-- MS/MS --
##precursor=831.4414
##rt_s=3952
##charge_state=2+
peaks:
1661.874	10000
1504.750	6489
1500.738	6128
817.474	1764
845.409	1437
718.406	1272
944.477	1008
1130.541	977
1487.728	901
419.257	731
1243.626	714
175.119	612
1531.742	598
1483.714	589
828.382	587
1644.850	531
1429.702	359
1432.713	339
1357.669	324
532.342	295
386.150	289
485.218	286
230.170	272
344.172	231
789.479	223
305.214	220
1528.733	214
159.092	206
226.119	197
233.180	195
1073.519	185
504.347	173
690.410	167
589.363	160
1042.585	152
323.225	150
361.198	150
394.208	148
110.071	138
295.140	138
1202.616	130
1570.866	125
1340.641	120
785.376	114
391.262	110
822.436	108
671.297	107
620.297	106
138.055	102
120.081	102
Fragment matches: 175.119 is y1 | 361.198 is y2 | 620.297 is y4 | 845.409 is y6 | 944.477 is y7 | 1073.519 is y8 | 1130.541 is y9 | 1243.626 is y10 | 419.257 is b1 | 532.342 is b2 | 589.363 is b3 | 718.406 is b4 | 817.474 is b5 | 1042.585 is b7 | 1202.616 is b8 | 344.172 is y2-17 | 828.382 is y6-17 | 391.262 is a1 | 504.347 is a2 | 690.410 is a4 | 789.479 is a5 | 822.436 is parent-18^2 | 1661.874 is parent | 386.150 is int. PQC(cam) | 485.218 is int. VPQC(cam) | 671.297 is int. PQC(cam)VW | 159.092 is imm. W | 305.214 is whole tag
Proposed sequence: (tmtpro)-NLGEVPQC(cam)VWR
Reliability: 99%
Alternative assignments: nothing close
Mods: a TMTpro tag on the N-terminus and carbamidomethylation on C8
Elemental formula: C67[13C]7H117N19[15N]2O20S
Error: +0.1 ppm
Intensity explained: 55%
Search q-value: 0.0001

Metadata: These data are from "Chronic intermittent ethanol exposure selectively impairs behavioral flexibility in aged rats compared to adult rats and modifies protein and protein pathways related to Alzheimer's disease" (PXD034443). The sample was prepared from Rattus norvegicus. The sample: material: hippocampus; time: aged (70 weeks old at start); tmt mix: ethanol gavage and water gavage rats; fraction: 3. The protein sample was treated with trypsin for digestion. Analysis was carried out on Q Exactive HF.